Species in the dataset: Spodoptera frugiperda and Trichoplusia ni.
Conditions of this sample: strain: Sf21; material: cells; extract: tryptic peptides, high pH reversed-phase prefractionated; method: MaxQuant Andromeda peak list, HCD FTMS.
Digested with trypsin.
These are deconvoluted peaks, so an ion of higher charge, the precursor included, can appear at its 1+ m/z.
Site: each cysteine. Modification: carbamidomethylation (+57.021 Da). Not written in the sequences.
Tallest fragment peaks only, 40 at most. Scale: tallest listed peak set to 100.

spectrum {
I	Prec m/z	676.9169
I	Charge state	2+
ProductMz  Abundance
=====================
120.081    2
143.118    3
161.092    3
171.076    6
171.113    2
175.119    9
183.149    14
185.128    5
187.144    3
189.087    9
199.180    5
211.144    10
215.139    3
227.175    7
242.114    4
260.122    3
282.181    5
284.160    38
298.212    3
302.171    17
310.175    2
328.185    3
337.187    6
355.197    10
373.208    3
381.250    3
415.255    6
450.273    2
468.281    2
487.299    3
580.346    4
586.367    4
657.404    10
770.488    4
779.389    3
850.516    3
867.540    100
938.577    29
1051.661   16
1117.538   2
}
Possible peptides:
1. STILAPIAVQAIR, confident, 99%
Modified residues: none | Elemental formula: C61H109N17O17 | Cleavages seen: 9 of 12 | Neutral mass: 1351.819 Da | Residues whose order the peaks leave open: S1-T2, Q10-I12
Peak annotations: 143.118 (internal-AV-CO), 161.092 (a2), 171.076 (b2-H2O), 171.113 (internal-AV), 175.119 (y1), 183.149 (internal-PI-CO), 185.128 (internal-LA), 187.144 (internal-TI-CO), 189.087 (b2), 199.180 (internal-IL-CO), 211.144 (internal-PI), 215.139 (internal-TI), 227.175 (internal-IL), 282.181 (internal-LAP), 284.160 (b3-H2O), 298.212 (internal-ILA), 302.171 (b3), 381.250 (internal-PIAV), 415.255 (b4), 468.281 (b5-H2O), 487.299 (y4), 580.346 (internal-PIAVQA), 586.367 (y5), 657.404 (y6), 770.488 (y7), 850.516 (y8-NH3), 867.540 (y8), 938.577 (y9), 1051.661 (y10)